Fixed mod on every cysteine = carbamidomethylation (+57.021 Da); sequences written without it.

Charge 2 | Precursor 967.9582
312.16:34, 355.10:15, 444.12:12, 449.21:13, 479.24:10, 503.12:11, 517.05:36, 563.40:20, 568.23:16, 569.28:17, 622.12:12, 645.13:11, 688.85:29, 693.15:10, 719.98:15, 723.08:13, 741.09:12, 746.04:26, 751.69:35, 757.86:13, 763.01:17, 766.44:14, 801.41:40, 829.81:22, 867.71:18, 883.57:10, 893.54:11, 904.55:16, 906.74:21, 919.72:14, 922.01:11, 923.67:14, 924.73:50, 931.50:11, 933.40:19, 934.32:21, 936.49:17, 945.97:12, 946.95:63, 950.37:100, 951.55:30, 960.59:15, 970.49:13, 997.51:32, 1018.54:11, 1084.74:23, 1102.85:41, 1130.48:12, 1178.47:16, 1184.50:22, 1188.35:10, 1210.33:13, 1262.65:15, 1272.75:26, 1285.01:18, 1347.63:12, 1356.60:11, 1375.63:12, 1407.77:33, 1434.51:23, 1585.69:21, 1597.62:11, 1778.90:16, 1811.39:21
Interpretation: YREITSTSNCTTFQAR
Match confidence: highly likely, 90%
Modified residues: only the fixed ones
Elemental formula: C80H127N25O29S
Cleavages seen: 5 of 15
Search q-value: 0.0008
Protein's organism: Cutibacterium granulosum
Order not shown by the fragments: Y1-E3, I4-T5, S6-T7, C10-R16
Peak annotations:
312.16:34 [?], 355.10:15 [?], 444.12:12 [?], 449.21:13 [b3], 479.24:10 [?], 503.12:11 [?], 517.05:36 [?], 563.40:20 [?], 568.23:16 [?], 569.28:17 [?], 622.12:12 [?], 645.13:11 [?], 688.85:29 [?], 693.15:10 [?], 719.98:15 [?], 723.08:13 [?], 741.09:12 [?], 746.04:26 [?], 751.69:35 [?], 757.86:13 [?], 763.01:17 [?], 766.44:14 [?], 801.41:40 [?], 829.81:22 [?], 867.71:18 [?], 883.57:10 [y7], 893.54:11 [?], 904.55:16 [?], 906.74:21 [?], 919.72:14 [?], 922.01:11 [?], 923.67:14 [?], 924.73:50 [?], 931.50:11 [?], 933.40:19 [?], 934.32:21 [?], 936.49:17 [?], 945.97:12 [?], 946.95:63 [?], 950.37:100 [?], 951.55:30 [?], 960.59:15 [?], 970.49:13 [?], 997.51:32 [y8], 1018.54:11 [?], 1084.74:23 [y9], 1102.85:41 [?], 1130.48:12 [?], 1178.47:16 [?], 1184.50:22 [?], 1188.35:10 [?], 1210.33:13 [?], 1262.65:15 [?], 1272.75:26 [y11], 1285.01:18 [?], 1347.63:12 [?], 1356.60:11 [?], 1375.63:12 [?], 1407.77:33 [?], 1434.51:23 [?], 1585.69:21 [?], 1597.62:11 [?], 1778.90:16 [?], 1811.39:21 [?]

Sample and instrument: Taxon: Cutibacterium granulosum DSM 20700. Proteins were subjected to digestion with trypsin. For these measurements the instrument was Orbitrap Fusion Lumos and fragmentation was done by CID. MS2 resolution: low (0.5 m/z tolerance).